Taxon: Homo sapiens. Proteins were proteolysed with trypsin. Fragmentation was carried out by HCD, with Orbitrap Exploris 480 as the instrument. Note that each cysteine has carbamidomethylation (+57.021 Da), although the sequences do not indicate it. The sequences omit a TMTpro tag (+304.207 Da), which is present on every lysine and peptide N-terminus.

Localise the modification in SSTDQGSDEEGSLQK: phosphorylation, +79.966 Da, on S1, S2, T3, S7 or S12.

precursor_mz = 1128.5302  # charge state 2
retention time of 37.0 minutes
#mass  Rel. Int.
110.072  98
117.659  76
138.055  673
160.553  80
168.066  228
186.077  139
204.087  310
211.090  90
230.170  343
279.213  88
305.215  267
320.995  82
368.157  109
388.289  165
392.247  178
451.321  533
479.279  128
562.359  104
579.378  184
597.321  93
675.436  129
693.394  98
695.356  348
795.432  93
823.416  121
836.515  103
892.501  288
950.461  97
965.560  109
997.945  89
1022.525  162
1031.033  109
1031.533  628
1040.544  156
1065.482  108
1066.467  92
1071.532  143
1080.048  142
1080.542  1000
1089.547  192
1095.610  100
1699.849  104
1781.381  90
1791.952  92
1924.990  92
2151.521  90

It sits on S7: SSTDQGS[+79.9663]DEEGSLQK. b4 at 695.356 and b5 at 823.416 can be matched with the modification on S7, but not with it on T3. The ion evidence from b2 at 479.279, b4 at 695.356 and b5 at 823.416 matches a modified S7 and not a modification on S2. On the basis of y5 at 836.515 and y6 at 965.560, the site that fits is S7, not S12.

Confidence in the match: 0.99
Ion assignments: 305.215 is cleaved tag | 392.247 is b1 | 451.321 is y1 | 479.279 is b2 | 562.359 is y2-NH3 | 579.378 is y2 | 675.436 is y3-NH3 | 695.356 is b4 | 823.416 is b5 | 836.515 is y5 | 965.560 is y6